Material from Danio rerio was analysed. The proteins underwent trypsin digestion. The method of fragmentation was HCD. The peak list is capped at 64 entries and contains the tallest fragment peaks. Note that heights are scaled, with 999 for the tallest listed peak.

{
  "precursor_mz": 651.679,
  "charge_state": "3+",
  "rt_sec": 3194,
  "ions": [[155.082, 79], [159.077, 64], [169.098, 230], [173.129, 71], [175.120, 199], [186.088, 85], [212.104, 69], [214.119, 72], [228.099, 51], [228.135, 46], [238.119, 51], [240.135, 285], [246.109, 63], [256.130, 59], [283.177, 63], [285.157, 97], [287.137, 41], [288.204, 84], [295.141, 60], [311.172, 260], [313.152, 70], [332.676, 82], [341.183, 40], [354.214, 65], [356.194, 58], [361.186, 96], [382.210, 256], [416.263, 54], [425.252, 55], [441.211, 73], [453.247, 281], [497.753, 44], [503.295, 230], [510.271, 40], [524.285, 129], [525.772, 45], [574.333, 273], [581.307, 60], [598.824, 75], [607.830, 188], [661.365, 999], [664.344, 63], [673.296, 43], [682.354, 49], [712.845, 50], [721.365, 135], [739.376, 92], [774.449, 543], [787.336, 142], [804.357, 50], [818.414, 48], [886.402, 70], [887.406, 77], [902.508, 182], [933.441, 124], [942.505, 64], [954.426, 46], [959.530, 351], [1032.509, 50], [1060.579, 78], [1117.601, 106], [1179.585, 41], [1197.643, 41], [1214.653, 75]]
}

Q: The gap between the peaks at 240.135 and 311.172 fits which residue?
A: The residue matching the gap of 71.037 is alanine (A), residue mass 71.037.

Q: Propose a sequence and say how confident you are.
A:
#1 PAAAAAAGTGPGTGQLSASQLR, probability 0.99

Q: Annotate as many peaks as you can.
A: 175.120 y(1), 288.204 y(2), 416.263 y(3), 503.295 y(4), 574.333 y(5), 661.365 y(6), 774.449 y(7), 902.508 y(8), 959.530 y(9), 1060.579 y(10), 1117.601 y(11), 1214.653 y(12), 607.830 y(12)^2, 169.098 b(2), 240.135 b(3), 311.172 b(4), 382.210 b(5), 453.247 b(6), 524.285 b(7), 581.307 b(8), 682.354 b(9), 739.376 b(10), 1179.585 b(15), 942.505 y(9)-NH3, 598.824 y(12)-H2O^2, 664.344 b(9)-H2O, 721.365 b(10)-H2O, 818.414 b(11)-H2O, 283.177 a(4), 354.214 a(5), 425.252 a(6), 155.082 int. GP, 159.077 int. GT, 186.088 int. GQ, 212.104 int. GPG, 214.119 int. AAA, 228.099 int. SAS-H2O, 238.119 int. TGP-H2O, 246.109 int. SAS, 256.130 int. TGP, 285.157 int. AAAA, 287.137 int. TGQ, 313.152 int. GTGP, 441.211 int. PGTGQ

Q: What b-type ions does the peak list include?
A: b2, b3, b4, b5, b6, b7, b8, b9, b10 and b15.

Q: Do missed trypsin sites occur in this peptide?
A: The peptide contains none.

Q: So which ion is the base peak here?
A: m/z 661.365 represents y(6), namely the last 6 residues (SASQLR), charge 1+.

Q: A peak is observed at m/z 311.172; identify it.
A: m/z 311.172 is b(4): the first 4 residues (PAAA), charge 1+.